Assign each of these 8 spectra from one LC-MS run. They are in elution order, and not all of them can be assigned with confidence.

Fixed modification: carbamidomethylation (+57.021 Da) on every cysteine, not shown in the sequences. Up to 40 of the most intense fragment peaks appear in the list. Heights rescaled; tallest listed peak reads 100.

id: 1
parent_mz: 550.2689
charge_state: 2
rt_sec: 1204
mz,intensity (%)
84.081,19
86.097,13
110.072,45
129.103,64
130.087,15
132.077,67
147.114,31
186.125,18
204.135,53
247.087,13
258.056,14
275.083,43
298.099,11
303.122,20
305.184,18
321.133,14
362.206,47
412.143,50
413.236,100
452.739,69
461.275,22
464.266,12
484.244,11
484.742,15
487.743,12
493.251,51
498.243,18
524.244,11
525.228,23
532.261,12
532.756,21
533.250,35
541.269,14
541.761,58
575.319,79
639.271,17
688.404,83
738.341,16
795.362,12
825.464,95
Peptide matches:
1. NCHINVGTGK (high)
Identified fragments: 84.081 is imm K-NH3; 86.097 is imm L/I; 110.072 is imm H; 129.103 is y1-H2O; 130.087 is y1-NH3; 147.114 is y1; 186.125 is y2-H2O; 204.135 is y2; 247.087 is a2; 258.056 is b2-NH3; 275.083 is b2; 298.099 is internal CH; 305.184 is y3; 362.206 is y4; 412.143 is b3; 413.236 is y8²⁺; 461.275 is y5; 464.266 is internal HINV; 484.244 is y9-H2O²⁺; 484.742 is y9-NH3²⁺; 493.251 is y9²⁺; 525.228 is b4; 541.269 is p-H2O²⁺; 541.761 is p-NH3²⁺; 575.319 is y6; 639.271 is b5; 688.404 is y7; 738.341 is b6; 795.362 is b7; 825.464 is y8

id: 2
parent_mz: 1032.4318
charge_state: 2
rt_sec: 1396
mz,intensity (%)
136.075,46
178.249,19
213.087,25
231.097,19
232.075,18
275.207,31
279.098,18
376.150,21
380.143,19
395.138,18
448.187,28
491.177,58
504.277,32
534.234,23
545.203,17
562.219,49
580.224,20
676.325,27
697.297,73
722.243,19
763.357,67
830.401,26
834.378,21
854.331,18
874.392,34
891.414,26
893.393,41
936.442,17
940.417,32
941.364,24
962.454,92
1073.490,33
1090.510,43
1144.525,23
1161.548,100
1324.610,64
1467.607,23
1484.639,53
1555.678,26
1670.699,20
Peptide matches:
1. ETYDACYAQAQSGDNDKK (high)
Identified fragments: 136.075 is imm Y; 213.087 is b2-H2O; 231.097 is b2; 232.075 is internal AC; 275.207 is y2; 279.098 is internal YD; 376.150 is b3-H2O; 380.143 is internal TYD; 395.138 is internal ACY; 491.177 is b4-H2O; 504.277 is y4; 562.219 is b5-H2O; 580.224 is b5; 676.325 is y6; 722.243 is b6-H2O; 763.357 is y7; 874.392 is y8-NH3; 891.414 is y8; 962.454 is y9; 1073.490 is y10-NH3; 1090.510 is y10; 1144.525 is y11-NH3; 1161.548 is y11; 1324.610 is y12; 1467.607 is y13-NH3; 1484.639 is y13; 1555.678 is y14; 1670.699 is y15

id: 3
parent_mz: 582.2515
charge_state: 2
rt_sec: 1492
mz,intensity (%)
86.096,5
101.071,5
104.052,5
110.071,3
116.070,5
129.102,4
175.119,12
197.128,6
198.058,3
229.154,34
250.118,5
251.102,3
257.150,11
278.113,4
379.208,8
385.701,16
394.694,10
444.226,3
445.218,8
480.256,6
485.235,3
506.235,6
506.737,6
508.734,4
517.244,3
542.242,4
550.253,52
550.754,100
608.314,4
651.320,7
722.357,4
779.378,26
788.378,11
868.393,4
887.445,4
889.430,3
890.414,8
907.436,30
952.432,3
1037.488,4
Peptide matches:
1. M[+15.9949]MDFEYRR (fairly high)
Identified fragments: 104.052 is imm M; 175.119 is y1; 385.701 is y5²⁺; 508.734 is y7²⁺; 550.253 is p-CH4SO²⁺; 868.393 is y6-NH3

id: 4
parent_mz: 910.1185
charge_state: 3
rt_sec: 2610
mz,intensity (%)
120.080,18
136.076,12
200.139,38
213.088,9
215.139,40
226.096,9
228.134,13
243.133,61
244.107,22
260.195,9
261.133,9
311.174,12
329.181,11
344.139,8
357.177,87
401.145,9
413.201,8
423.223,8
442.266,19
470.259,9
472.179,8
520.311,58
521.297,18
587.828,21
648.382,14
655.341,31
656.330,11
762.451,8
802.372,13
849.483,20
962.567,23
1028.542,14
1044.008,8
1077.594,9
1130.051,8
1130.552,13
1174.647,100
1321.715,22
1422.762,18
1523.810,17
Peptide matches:
1. LENITAGNNDYTTFPDLSNKPYLK (high)
Identified fragments: 120.080 is imm F; 136.076 is imm Y; 200.139 is internal NI-CO; 213.088 is internal PD; 215.139 is a2; 228.134 is internal NI; 243.133 is b2; 260.195 is y2; 329.181 is a3; 357.177 is b3; 401.145 is internal GNND; 413.201 is internal PDLS; 442.266 is a4; 470.259 is b4; 520.311 is y4; 587.828 is y10²⁺; 655.341 is internal PDLSNK; 762.451 is y6; 849.483 is y7; 962.567 is y8; 1044.008 is y18²⁺; 1077.594 is y9; 1130.051 is y20²⁺; 1130.552 is y20²⁺+i; 1174.647 is y10; 1321.715 is y11; 1422.762 is y12; 1523.810 is y13

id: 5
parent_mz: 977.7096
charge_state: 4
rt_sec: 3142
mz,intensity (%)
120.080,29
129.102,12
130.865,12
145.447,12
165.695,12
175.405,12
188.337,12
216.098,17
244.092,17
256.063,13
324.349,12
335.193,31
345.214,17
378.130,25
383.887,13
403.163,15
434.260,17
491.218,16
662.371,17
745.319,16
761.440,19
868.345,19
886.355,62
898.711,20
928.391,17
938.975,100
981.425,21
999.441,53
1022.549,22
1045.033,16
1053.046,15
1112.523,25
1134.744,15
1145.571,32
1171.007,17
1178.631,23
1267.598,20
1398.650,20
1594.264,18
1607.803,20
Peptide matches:
1. EHGVM[+15.9949]MGQIIFDDEADNIPTAHYEGVNFVDLVSTK (low)
2. EHGVMM[+15.9949]GQIIFDDEADNIPTAHYEGVNFVDLVSTK (low)
The doubt is over which residue is modified.
Identified fragments (first sequence): 120.080 is imm F; 129.102 is y1-H2O; 335.193 is y3; 378.130 is internal FDD; 434.260 is y4; 491.218 is b9-H2O²⁺; 662.371 is y6; 745.319 is b13²⁺; 761.440 is y7; 868.345 is b8-H2O; 886.355 is b8; 938.975 is y17²⁺; 981.425 is b9-H2O; 999.441 is b9; 1022.549 is y9; 1112.523 is b10; 1145.571 is y21²⁺; 1178.631 is y11; 1267.598 is y23²⁺; 1398.650 is y25²⁺; 1607.803 is y14

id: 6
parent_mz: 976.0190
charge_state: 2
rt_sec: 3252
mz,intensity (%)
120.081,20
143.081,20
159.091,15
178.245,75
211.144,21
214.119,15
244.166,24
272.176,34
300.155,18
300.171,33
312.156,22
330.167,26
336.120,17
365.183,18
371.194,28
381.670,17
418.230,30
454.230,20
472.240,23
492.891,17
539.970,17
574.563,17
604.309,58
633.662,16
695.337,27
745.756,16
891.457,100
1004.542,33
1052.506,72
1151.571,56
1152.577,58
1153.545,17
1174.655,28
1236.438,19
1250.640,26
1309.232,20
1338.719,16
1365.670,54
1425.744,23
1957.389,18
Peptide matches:
1. WLNLSYGLLPVYQQEK (low)
2. WLNLSYGLIPVYQQEK (low)
I/L variants: identical fragment masses.
Identified fragments (first sequence): 159.091 is imm W; 272.176 is a2; 300.171 is b2; 695.337 is y5; 891.457 is y7; 1004.542 is y8; 1174.655 is y10

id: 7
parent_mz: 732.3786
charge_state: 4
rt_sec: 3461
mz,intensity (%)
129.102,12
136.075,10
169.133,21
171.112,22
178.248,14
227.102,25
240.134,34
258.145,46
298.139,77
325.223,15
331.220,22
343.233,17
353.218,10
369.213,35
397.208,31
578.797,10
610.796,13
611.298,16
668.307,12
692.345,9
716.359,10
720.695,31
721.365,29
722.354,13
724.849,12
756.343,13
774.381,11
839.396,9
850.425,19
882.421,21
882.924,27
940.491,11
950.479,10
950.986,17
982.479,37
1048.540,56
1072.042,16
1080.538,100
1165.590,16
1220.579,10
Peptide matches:
1. IGSLPEAVPVSLSEVLDHVIDYM[+15.9949]DRR (fairly high)
Identified fragments: 136.075 is imm Y; 171.112 is b2; 227.102 is internal PE; 240.134 is b3-H2O; 258.145 is b3; 298.139 is internal PEA; 331.220 is y2; 353.218 is b4-H2O; 397.208 is internal PEAV; 578.797 is y9-CH4SO²⁺; 610.796 is y9²⁺; 611.298 is y9²⁺+i; 668.307 is y10²⁺; 692.345 is y5-CH4SO; 720.695 is y18³⁺; 724.849 is y11²⁺; 756.343 is y5; 774.381 is y12²⁺; 850.425 is y14-CH4SO²⁺; 882.421 is y14²⁺; 882.924 is y14²⁺+i; 950.479 is y16-CH4SO²⁺; 950.986 is y16-CH4SO²⁺+i; 982.479 is y16²⁺; 1048.540 is y18-CH4SO²⁺; 1080.538 is y18²⁺; 1165.590 is y20²⁺; 1220.579 is y9

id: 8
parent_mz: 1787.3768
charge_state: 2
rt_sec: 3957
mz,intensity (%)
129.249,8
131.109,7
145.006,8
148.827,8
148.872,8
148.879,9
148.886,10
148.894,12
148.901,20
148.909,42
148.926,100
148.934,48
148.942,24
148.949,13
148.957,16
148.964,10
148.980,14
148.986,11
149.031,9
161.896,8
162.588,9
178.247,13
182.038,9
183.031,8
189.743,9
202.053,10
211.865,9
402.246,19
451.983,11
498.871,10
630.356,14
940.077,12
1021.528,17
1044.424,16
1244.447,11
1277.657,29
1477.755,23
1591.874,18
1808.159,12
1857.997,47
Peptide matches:
1. DDTGQFQNGVNTPNDLPGLLSLGAQYEVLDNLR (low)
Identified fragments: 402.246 is y3; 630.356 is y5; 1021.528 is y8; 1044.424 is b10-H2O; 1277.657 is y11; 1477.755 is y13; 1857.997 is y17

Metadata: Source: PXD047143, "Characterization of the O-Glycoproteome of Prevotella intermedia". The sample derives from Prevotella intermedia ATCC 25611 = DSM 20706. Conditions of this sample: strain: ATCC 25611. Cleavage enzyme: trypsin. The peptides were measured on Orbitrap Fusion Lumos.